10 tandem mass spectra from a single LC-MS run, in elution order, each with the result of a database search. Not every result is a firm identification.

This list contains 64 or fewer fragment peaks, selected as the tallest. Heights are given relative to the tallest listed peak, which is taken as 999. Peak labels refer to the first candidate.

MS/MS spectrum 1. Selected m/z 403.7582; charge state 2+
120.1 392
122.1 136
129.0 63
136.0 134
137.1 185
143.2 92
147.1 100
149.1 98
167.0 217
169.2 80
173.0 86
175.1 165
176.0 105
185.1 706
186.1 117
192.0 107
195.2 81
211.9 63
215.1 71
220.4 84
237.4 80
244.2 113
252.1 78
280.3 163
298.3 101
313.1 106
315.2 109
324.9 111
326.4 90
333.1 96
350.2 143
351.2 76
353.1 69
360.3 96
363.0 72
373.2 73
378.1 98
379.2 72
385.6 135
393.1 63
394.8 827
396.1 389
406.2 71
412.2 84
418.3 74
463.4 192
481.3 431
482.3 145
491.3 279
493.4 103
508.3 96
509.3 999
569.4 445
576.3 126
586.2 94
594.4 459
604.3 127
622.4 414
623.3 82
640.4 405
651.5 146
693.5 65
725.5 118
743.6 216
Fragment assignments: [(185.1, "y1"), (298.3, "y2"), (569.4, "y5"), (640.4, "y6"), (396.1, "b4"), (509.3, "b5"), (622.4, "b6"), (491.3, "b5-H2O"), (604.3, "b6-H2O"), (394.8, "parent-H2O++"), (623.3, "b6 iso1")]
First choice: R[Label:13C(6)15N(4)]ASAILR[Label:13C(6)15N(4)]
Posterior probability: 99%
Precursor error: -2.3 ppm
Intensity explained: 42%

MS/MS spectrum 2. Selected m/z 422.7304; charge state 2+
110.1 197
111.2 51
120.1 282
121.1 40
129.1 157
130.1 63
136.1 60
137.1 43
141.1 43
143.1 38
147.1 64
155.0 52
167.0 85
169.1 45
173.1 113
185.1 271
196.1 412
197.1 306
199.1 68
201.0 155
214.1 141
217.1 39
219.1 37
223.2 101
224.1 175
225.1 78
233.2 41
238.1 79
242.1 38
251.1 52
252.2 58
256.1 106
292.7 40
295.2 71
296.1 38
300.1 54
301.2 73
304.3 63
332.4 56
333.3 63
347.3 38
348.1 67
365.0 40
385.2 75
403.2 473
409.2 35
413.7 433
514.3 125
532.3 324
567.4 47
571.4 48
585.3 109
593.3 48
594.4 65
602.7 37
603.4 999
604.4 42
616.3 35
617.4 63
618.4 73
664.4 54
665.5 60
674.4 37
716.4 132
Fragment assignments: [(185.1, "y1"), (256.1, "y2"), (403.2, "y3"), (532.3, "y4"), (603.4, "y5"), (716.4, "y6"), (242.1, "b2"), (167.0, "y1-H2O"), (385.2, "y3-H2O"), (514.3, "y4-H2O"), (585.3, "y5-H2O"), (224.1, "b2-H2O"), (295.2, "b3-H2O"), (571.4, "b5-H2O"), (214.1, "a2"), (413.7, "parent-H2O++"), (120.1, "immonium F"), (604.4, "y5 iso1")]
First choice: QLAEFAR[Label:13C(6)15N(4)]
Posterior probability: 99%
Precursor error: -1.9 ppm
Intensity explained: 53%

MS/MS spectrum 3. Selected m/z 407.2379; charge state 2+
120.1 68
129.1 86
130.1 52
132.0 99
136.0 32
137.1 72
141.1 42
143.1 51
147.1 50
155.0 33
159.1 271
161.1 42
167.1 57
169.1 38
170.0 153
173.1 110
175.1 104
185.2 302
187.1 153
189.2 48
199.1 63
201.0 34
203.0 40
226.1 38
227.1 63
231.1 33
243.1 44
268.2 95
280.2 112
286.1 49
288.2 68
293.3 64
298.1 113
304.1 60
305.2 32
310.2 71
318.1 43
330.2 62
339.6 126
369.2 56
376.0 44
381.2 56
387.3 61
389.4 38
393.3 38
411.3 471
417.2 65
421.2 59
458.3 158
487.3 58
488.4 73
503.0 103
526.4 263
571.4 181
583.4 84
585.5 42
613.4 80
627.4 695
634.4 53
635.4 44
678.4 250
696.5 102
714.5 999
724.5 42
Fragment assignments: [(185.2, "y1"), (298.1, "y2"), (411.3, "y3"), (526.4, "y4"), (627.4, "y5"), (714.5, "y6"), (187.1, "b2"), (288.2, "b3"), (167.1, "y1-H2O"), (280.2, "y2-H2O"), (393.3, "y3-H2O"), (696.5, "y6-H2O"), (169.1, "b2-H2O"), (159.1, "a2")]
First choice: VSTDLLR[Label:13C(6)15N(4)]
Posterior probability: 99%
Precursor error: -2.3 ppm
Intensity explained: 51%

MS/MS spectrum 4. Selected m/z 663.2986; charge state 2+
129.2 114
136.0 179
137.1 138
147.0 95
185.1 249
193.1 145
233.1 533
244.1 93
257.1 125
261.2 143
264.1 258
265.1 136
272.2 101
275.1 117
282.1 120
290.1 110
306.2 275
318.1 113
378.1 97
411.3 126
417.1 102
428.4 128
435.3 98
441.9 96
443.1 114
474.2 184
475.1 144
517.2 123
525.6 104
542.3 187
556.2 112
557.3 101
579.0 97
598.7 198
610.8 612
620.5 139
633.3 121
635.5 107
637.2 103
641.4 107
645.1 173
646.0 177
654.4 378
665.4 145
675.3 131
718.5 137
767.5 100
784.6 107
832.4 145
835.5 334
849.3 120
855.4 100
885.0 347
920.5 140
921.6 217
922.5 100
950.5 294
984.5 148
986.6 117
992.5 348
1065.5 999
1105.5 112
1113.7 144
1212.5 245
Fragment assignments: [(318.1, "y2"), (675.3, "y5"), (835.5, "y6"), (950.5, "y7"), (1065.5, "y8"), (1212.5, "y9"), (261.2, "b2"), (428.4, "y3-H2O"), (633.3, "b5-H2O"), (233.1, "a2"), (654.4, "parent-H2O++"), (136.0, "immonium Y")]
First choice: LFDDC[Carbamidomethyl]TQQYK[Label:13C(6)15N(2)]
Posterior probability: 99%
Precursor error: -1.7 ppm
Intensity explained: 31%

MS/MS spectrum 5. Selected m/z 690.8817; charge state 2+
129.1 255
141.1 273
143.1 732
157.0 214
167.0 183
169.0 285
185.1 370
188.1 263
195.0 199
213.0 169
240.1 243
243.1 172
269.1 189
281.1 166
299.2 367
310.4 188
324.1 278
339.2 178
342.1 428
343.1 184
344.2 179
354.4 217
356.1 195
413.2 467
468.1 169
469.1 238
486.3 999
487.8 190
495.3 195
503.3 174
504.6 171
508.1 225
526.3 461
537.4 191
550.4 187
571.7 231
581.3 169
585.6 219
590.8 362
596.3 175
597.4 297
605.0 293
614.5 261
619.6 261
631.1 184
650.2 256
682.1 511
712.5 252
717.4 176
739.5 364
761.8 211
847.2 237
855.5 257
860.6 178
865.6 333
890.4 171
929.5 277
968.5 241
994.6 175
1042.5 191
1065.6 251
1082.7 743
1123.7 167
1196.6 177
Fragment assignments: [(486.3, "y5"), (855.5, "y8"), (968.5, "y9"), (1082.7, "y10"), (299.2, "b2"), (413.2, "b3"), (526.3, "b4"), (129.1, "y1-H2O"), (1065.6, "y10-NH3"), (143.1, "a1"), (682.1, "parent-H2O++")]
First choice: [Carbamidomethyl]-LQNLQLQPGNAK
Posterior probability: 40%

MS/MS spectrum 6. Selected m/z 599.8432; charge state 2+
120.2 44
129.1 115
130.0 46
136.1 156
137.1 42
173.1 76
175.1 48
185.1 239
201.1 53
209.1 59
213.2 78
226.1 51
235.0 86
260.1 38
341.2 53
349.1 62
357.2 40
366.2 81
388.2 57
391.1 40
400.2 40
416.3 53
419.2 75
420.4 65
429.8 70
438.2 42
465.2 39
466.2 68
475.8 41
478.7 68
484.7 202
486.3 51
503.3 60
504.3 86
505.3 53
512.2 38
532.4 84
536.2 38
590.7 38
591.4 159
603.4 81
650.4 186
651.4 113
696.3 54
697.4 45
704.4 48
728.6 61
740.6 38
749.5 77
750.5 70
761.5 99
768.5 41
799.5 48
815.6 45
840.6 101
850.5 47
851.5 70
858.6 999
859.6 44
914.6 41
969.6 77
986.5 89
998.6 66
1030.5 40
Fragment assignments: [(185.1, "y1"), (419.2, "y3"), (532.4, "y4"), (603.4, "y5"), (704.4, "y6"), (761.5, "y7"), (858.6, "y8"), (429.8, "y8++"), (986.5, "y9"), (213.2, "b2"), (341.2, "b3"), (840.6, "y8-H2O"), (969.6, "y9-NH3"), (650.4, "b7-NH3"), (120.2, "immonium F"), (859.6, "y8 iso1")]
First choice: VLQPGTALFSR[Label:13C(6)15N(4)]
Posterior probability: 99%
Precursor error: -2.2 ppm
Intensity explained: 44%

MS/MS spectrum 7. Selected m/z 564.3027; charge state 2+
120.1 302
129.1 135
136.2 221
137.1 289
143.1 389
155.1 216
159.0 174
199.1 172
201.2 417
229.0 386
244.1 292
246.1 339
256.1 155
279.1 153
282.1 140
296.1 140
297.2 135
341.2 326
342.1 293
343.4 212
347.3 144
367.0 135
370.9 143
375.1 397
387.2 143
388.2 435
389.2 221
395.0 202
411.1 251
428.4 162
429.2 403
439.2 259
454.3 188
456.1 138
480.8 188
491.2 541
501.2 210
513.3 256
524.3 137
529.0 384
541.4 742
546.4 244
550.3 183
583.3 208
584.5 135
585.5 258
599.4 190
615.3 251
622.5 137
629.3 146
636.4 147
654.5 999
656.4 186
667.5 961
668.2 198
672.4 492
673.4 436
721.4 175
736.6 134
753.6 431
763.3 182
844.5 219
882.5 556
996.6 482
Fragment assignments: [(155.1, "y1"), (341.2, "y2"), (454.3, "y3"), (541.4, "y4"), (654.5, "y5"), (753.6, "y6"), (882.5, "y7"), (996.6, "y8"), (246.1, "b2"), (375.1, "b3"), (137.1, "y1-H2O"), (524.3, "y4-NH3"), (636.4, "y5-H2O"), (229.0, "b2-NH3"), (456.1, "b4-H2O"), (656.4, "b6-H2O"), (159.0, "immonium W")]
First choice: MNEVISLWK[Label:13C(6)15N(2)]
Posterior probability: 99%
Precursor error: -2.5 ppm
Intensity explained: 34%

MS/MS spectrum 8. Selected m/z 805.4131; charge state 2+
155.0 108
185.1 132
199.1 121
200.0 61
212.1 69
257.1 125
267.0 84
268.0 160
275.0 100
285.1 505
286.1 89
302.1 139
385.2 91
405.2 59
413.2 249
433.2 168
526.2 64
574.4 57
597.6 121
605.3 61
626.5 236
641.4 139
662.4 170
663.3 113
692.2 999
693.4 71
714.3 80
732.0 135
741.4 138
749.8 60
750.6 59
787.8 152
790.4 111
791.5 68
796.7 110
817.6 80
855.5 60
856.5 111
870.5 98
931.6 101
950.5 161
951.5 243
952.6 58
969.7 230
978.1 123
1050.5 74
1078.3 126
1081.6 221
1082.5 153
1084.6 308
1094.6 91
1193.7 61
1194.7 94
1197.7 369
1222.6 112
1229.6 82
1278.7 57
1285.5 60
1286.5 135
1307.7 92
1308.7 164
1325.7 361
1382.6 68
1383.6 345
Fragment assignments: [(185.1, "y1"), (626.5, "y5"), (741.4, "y6"), (856.5, "y7"), (969.7, "y8"), (1084.6, "y9"), (1197.7, "y10"), (1325.7, "y11"), (732.0, "y12++"), (285.1, "b2"), (413.2, "b3"), (526.2, "b4"), (641.4, "b5"), (1308.7, "y11-NH3"), (257.1, "a2"), (385.2, "a3 or y3"), (796.7, "parent-H2O++")]
First choice: FHQLDIDDLQSIR[Label:13C(6)15N(4)]
Posterior probability: 99%
Precursor error: -1.2 ppm
Intensity explained: 37%

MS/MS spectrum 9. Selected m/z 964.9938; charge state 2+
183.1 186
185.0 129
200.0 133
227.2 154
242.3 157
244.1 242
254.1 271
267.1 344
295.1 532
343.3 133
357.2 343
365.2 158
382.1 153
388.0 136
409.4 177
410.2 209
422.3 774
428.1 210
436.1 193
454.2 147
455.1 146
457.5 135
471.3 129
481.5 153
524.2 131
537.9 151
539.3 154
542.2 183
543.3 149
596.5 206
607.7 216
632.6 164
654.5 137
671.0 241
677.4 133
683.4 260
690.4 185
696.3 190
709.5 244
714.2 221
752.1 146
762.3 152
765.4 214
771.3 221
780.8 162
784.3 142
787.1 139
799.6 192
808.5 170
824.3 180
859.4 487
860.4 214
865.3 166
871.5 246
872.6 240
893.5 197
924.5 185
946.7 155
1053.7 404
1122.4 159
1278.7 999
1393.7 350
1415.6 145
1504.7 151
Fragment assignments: [(254.1, "y2"), (382.1, "y3"), (481.5, "y4"), (596.5, "y5"), (709.5, "y6"), (1053.7, "y9"), (1278.7, "y11"), (1393.7, "y12"), (295.1, "b2"), (365.2, "y3-NH3"), (1504.7, "y13-NH3"), (859.4, "b7-NH3"), (267.1, "a2"), (860.4, "b7-NH3 iso1")]
First choice: FFLQDPQSQELDVQVK[Label:13C(6)15N(2)]
Posterior probability: 99%
Precursor error: -2.1 ppm
Intensity explained: 33%

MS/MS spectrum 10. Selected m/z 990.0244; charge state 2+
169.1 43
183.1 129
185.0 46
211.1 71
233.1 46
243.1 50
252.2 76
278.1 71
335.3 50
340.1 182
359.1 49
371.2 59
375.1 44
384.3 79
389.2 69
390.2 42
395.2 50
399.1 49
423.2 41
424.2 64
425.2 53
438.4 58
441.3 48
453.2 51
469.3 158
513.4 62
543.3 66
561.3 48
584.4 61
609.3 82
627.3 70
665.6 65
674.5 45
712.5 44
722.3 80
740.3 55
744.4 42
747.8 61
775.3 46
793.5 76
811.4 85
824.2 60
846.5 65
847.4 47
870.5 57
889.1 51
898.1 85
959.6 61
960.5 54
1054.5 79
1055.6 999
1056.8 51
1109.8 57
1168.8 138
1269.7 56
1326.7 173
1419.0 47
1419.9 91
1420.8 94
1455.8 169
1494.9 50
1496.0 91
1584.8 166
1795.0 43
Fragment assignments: [(384.3, "y3"), (513.4, "y4"), (584.4, "y5"), (1055.6, "y9"), (1269.7, "y11"), (1326.7, "y12"), (1455.8, "y13"), (1584.8, "y14"), (898.1, "y16++"), (395.2, "b4"), (811.4, "b8 or y7"), (1168.8, "y10 or b11")]
First choice: IAPLEEGTLPFNLAEAQR[Label:13C(6)15N(4)]
Posterior probability: 99%
Precursor error: -2.9 ppm
Intensity explained: 39%

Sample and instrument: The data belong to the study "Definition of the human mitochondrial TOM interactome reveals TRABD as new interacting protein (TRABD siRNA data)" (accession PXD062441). The sample derives from Homo sapiens. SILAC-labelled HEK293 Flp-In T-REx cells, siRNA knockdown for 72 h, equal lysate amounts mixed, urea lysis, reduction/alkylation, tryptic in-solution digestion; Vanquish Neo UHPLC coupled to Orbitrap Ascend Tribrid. Recorded for this sample: strain: HEK293 Flp-In T-REx; material: whole cell lysate; medium: SILAC DMEM high glucose with 10% dialyzed FBS; time: 72 h after siRNA transfection; silac mix: TRABD siRNA versus non-targeting siRNA. The enzyme used for digestion was trypsin. How were the spectra acquired? On Orbitrap Ascend, using HCD. Fragment m/z values are accurate only to about 0.5.